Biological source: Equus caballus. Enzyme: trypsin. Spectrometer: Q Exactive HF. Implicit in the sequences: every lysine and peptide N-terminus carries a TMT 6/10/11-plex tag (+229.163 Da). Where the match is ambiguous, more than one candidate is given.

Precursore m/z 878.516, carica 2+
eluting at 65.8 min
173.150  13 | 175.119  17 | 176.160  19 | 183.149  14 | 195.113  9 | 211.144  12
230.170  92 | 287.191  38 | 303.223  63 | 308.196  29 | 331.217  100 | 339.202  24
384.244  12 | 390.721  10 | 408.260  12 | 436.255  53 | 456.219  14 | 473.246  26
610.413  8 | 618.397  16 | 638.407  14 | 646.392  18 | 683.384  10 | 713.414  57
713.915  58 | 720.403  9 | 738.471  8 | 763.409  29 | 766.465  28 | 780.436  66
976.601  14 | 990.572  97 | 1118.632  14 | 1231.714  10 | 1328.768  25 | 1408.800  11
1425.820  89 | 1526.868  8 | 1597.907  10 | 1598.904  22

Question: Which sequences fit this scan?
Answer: {"TPPLQPLPPLPSNR": "99%"}

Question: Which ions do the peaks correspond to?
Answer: y1 (175.119), y4 (473.246), y6 (683.384), y7 (780.436), y7++ (390.721), y9 (990.572), y10 (1118.632), y11 (1231.714), y12 (1328.768), y13 (1425.820), y13++ (713.414), b1 (331.217), b4 (638.407), b5 (766.465), b7 (976.601), y4-NH3 (456.219), y7-NH3 (763.409), y13-NH3 (1408.800), a1 (303.223), a4 (610.413), a5 (738.471), internal PL-CO (183.149), internal PP (195.113), internal PL (211.144), internal PPL (308.196), internal PLQ (339.202), internal PPLQ (436.255), internal PPLQPL (646.392), tag ion (230.170), y13++ iso1 (713.915)

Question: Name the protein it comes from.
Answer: Chromosome 4 open reading frame 54 (C4orf54, A0A3Q2HZT9), residues 1380 to 1393.

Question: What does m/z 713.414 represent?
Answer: m/z 713.414 is due to y13++, that is, the last 13 residues (PPLQPLPPLPSNR), charge 2+.